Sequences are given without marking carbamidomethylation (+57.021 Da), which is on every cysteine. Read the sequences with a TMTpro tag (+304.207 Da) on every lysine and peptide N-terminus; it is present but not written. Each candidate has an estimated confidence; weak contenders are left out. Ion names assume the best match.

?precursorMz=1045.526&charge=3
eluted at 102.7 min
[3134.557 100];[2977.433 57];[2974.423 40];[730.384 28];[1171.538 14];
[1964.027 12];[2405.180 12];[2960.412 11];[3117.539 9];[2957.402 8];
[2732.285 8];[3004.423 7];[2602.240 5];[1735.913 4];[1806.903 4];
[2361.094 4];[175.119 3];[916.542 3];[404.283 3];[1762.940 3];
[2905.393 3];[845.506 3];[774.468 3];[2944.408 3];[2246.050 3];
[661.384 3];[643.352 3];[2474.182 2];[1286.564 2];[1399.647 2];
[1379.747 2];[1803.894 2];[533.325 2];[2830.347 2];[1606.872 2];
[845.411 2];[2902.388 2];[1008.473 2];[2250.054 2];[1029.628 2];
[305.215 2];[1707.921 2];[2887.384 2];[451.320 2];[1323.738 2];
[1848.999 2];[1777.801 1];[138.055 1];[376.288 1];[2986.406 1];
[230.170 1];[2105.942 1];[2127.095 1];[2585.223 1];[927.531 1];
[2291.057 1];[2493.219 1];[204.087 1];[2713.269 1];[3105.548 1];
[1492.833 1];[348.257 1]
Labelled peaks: y1 at 175.12 | tag ion at 305.22 | a1 at 376.29 | b1 at 404.28 | b2 at 533.33 | y6 at 643.35 | b3 at 661.38 | y7 at 730.38 | b4 at 774.47 | y8 at 845.41 | b5 at 845.51 | b6 at 916.54 | y9 at 1008.47 | b7 at 1029.63 | y10 at 1171.54 | y11 at 1286.56 | b10 at 1379.75 | y12 at 1399.65 | b11 at 1492.83 | b12 at 1606.87 | a13 at 1707.92 | b13 at 1735.91 | b14 at 1849.00 | b15 at 1964.03 | y18 at 2105.94 | b16 at 2127.10 | y21 at 2361.09 | b18 at 2405.18 | y22 at 2474.18 | y23-NH3 at 2585.22 | y23 at 2602.24 | y24-H2O at 2713.27 | p at 3134.56
Candidate: VEQIAAIAQELNELDYYDSPSVNAR with a sodium ion in place of a proton (+21.982 Da) (unlocalised)
Certainty: good, 90%
Next best: n/a
Observed mass: 3133.556 Da

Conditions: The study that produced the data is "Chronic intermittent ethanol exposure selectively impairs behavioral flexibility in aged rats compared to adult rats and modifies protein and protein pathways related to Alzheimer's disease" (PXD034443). In terms of species, the sample is from Rattus norvegicus. Proteins were cut into peptides with trypsin. Analysis was carried out on Q Exactive HF.